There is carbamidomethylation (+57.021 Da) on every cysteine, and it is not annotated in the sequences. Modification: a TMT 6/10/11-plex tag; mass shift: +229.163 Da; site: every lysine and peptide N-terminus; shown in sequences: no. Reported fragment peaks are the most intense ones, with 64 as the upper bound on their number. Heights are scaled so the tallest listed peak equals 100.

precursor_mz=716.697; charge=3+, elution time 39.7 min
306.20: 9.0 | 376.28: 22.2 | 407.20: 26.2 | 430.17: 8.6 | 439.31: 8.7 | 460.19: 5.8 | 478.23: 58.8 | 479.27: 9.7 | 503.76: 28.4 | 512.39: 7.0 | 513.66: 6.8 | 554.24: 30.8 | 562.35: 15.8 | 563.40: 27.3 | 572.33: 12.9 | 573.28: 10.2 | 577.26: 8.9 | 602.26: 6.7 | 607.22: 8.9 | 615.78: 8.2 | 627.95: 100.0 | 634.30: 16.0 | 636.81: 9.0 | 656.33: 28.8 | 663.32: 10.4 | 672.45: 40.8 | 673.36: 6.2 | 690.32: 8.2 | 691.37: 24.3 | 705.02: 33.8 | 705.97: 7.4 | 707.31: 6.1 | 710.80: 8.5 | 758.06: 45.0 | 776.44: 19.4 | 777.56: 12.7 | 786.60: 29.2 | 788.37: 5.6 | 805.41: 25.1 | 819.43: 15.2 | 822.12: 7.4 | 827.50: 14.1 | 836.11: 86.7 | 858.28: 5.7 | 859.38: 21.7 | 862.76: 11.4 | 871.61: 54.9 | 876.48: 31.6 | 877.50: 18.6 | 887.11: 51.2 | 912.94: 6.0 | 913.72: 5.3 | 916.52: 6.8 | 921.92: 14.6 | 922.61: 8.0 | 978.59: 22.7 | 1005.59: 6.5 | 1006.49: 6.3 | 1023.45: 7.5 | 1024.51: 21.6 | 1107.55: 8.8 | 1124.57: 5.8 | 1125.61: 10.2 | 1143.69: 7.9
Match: SSQMITFTFANGGVATMR (0.99)
Calculated mass: 2147.0706 Da; Intensity explained: 66%; Backbone bonds with an ion: 13 of 17; From protein: Phosphopentomutase (PGM2, Q96G03); Protein positions: 541-558; Protein's organism: Homo sapiens
Annotation: y2 at 306.20, y3 at 407.20, y4 at 478.23, y5 at 577.26, y6 at 634.30, y7 at 691.37, y8 at 805.41, y9 at 876.48, y10 at 1023.45, y10++ at 512.39, y11 at 1124.57, y17++ at 916.52, b4 at 663.32, b5 at 776.44, b7 at 1024.51, b8 at 1125.61, b10++ at 672.45, b12++ at 758.06, b13++ at 786.60, b14++ at 836.11, b15++ at 871.61, b16++ at 921.92, y4-H2O at 460.19, y8-NH3 at 788.37, y10-H2O at 1005.59, b9-H2O++ at 627.95, b16-H2O++ at 912.94, b17-H2O++ at 978.59, a2 at 376.28, b9++ or y12++ at 636.81, y9-NH3 or b6-H2O at 859.38, b8-H2O or y11-NH3 at 1107.55, prec-H2O+++ at 710.80, y4 13C at 479.27, b5 13C at 777.56

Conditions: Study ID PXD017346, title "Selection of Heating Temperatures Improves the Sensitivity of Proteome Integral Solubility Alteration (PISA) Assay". The analysed material came from Homo sapiens. The protease used was trypsin. The mass spectrometer used was Orbitrap Fusion, with CID as the fragmentation method. Fragment tolerance: 0.5 m/z.